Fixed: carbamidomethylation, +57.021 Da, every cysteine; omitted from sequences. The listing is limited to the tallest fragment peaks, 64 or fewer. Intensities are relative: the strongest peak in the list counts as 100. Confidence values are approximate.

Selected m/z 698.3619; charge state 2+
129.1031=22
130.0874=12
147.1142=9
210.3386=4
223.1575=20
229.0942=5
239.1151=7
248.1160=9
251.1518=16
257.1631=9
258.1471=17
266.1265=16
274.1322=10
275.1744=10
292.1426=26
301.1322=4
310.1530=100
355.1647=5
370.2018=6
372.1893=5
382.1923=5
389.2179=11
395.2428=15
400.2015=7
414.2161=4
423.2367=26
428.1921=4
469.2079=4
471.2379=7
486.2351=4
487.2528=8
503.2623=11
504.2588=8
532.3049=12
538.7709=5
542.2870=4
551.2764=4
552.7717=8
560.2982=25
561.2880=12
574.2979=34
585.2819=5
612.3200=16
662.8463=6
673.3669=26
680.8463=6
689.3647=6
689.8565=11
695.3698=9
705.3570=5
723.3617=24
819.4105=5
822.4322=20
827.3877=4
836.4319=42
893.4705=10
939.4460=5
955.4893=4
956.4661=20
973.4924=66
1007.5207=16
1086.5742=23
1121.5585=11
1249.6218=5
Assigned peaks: 147.1142 = y1 +K, 275.1744 = y2 +Q, 389.2179 = y3 +N, 503.2623 = y4 +N, 574.2979 = y5 +A, 673.3669 = y6 +V, 836.4319 = y7 +Y, 973.4924 = y8 +H, 487.2528 = y8++, 1086.5742 = y9 +I, 612.3200 = y10++ +H, 662.8463 = y11++ +T, 310.1530 = b3 +ATH, 423.2367 = b4 +I, 560.2982 = b5 +H, 723.3617 = b6 +Y, 822.4322 = b7 +V, 893.4705 = b8 +A, 1007.5207 = b9 +N, 504.2588 = b9++, 1121.5585 = b10 +N, 561.2880 = b10++, 1249.6218 = b11 +Q, 129.1031 = y1-H2O, 130.0874 = y1-NH3, 257.1631 = y2-H2O, 258.1471 = y2-NH3, 372.1893 = y3-NH3, 486.2351 = y4-NH3, 819.4105 = y7-NH3, 956.4661 = y8-NH3, 292.1426 = b3-H2O, 542.2870 = b5-H2O, 705.3570 = b6-H2O, 552.7717 = b10-NH3++, 395.2428 = a4, 532.3049 = a5, 695.3698 = a6, 689.3647 = parent-H2O++, 689.8565 = parent-NH3++, 223.1575 = internal HI-CO, 229.0942 = internal NN, 239.1151 = internal TH, 251.1518 = internal HI, 301.1322 = internal HY, 400.2015 = internal HYV, 414.2161 = internal IHY, 428.1921 = internal ANNQ, 471.2379 = internal HYVA, 551.2764 = internal HIHY
Putative peptide: ATHIHYVANNQK [high]
Calculated monoisotopic mass: 1394.7055 Da
Explained intensity: 90%
Source protein: Xaa-Pro aminopeptidase 3 (LOC113494580, A0A7E5VKQ5)
Measured neutral mass: 1394.709 Da
Order taken from the database: none

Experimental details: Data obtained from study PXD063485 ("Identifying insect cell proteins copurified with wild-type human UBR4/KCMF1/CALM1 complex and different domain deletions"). The biological material was derived from Trichoplusia ni. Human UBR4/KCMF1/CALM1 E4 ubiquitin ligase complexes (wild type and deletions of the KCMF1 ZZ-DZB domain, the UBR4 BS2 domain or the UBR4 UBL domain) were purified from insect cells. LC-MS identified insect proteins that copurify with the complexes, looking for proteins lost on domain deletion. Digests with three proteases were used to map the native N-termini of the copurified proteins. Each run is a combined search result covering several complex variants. Experimental condition: strain: High Five cells; material: purified recombinant human UBR4/KCMF1/CALM1 complex with copurified insect proteins; extract: HisTrap affinity and size-exclusion purification. The proteins had been digested by trypsin. Fragmentation was carried out by HCD, with Orbitrap Exploris 480 as the instrument.